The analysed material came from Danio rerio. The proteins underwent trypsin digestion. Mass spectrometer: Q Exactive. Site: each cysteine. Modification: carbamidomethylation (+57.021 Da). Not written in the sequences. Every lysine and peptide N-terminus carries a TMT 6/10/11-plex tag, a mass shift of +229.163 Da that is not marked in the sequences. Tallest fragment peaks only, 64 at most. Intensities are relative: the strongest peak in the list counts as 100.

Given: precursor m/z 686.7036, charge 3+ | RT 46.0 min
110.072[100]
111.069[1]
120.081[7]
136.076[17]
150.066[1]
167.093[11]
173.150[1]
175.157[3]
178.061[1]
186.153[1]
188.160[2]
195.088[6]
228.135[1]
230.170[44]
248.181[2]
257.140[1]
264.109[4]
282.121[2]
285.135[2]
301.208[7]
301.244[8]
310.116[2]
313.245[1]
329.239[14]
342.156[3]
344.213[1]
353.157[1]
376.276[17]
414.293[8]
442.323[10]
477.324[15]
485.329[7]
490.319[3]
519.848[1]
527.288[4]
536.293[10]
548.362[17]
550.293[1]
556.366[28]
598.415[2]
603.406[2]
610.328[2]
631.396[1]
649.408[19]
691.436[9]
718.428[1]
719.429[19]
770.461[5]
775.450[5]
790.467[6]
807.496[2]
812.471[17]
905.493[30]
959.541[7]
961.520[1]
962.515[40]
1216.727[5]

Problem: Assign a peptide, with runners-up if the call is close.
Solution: VLNYADGHFYTATK
Confidence: 99%
Close rivals: none

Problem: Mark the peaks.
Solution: 110.07 -> immonium H, 230.17 -> cleaved tag, 962.52 -> b7, 905.49 -> b6, 556.37 -> b3, 719.43 -> b4, 649.41 -> y4, 136.08 -> immonium Y, 376.28 -> y1, 548.36 -> y3, 812.47 -> y5, 477.32 -> y2, 329.24 -> b1, 167.09 -> int. GH-CO, 442.32 -> b2, 691.44 -> a4, 301.24 -> a1, 959.54 -> y6, 120.08 -> immonium F, 790.47 -> b5, 195.09 -> int. GH, 342.16 -> int. GHF, 310.12 -> int. DGH, 285.14 -> int. HF, 228.14 -> int. LN, 257.14 -> int. HF-CO, 631.40 -> y4-H2O, 550.29 -> b8^2
Probable second peptide in the scan: ALALGDLNK, 2+, precursor 686.93. Ions: 414.29 -> b2, 485.33 -> b3, 490.32 -> y2, 598.42 -> b4, 603.41 -> y3, 718.43 -> y4, 770.46 -> b6, 775.45 -> y5